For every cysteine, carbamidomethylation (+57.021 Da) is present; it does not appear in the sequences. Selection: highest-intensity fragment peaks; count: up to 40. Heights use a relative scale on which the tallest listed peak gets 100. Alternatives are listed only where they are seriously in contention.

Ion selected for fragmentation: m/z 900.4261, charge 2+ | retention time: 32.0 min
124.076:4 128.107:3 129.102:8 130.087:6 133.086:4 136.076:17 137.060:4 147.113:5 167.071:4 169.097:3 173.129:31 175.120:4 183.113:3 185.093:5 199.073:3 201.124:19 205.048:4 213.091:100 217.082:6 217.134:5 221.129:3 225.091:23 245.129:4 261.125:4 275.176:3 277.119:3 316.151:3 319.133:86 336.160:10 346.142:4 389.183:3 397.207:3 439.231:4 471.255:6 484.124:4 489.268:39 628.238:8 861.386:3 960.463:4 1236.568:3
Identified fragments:
* 147.113 = y1
* 489.268 = y5
* 960.463 = y9
* 1236.568 = y11
* 201.124 = b2
* 316.151 = b3
* 129.102 = y1-H2O
* 130.087 = y1-NH3
* 471.255 = y5-H2O
* 183.113 = b2-H2O
* 173.129 = a2
Best candidate: SLDTFFEVEQDPGSTK (prob. 0.90)
Modifications: none | Chemical formula: C79H118N18O30 | Error: +6.4 ppm | Matched intensity: 28% | Bonds covered: 6 of 15 | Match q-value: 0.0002 | Taxon: Saccharomyces cerevisiae | Neutral mass: 1798.838 Da

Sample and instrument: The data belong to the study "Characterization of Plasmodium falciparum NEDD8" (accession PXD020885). Taxon: Saccharomyces cerevisiae. The sample: strain: BY4741; material: anti-HA immunoprecipitate of cell lysate; genotype: rub1 deletion expressing HA-tagged P. falciparum NEDD8; treatment: anti-HA immunoprecipitation; medium: YPD; extract: in-gel tryptic digest. Digestion enzyme: trypsin. Fragmentation was carried out by HCD, with Q Exactive HF as the instrument.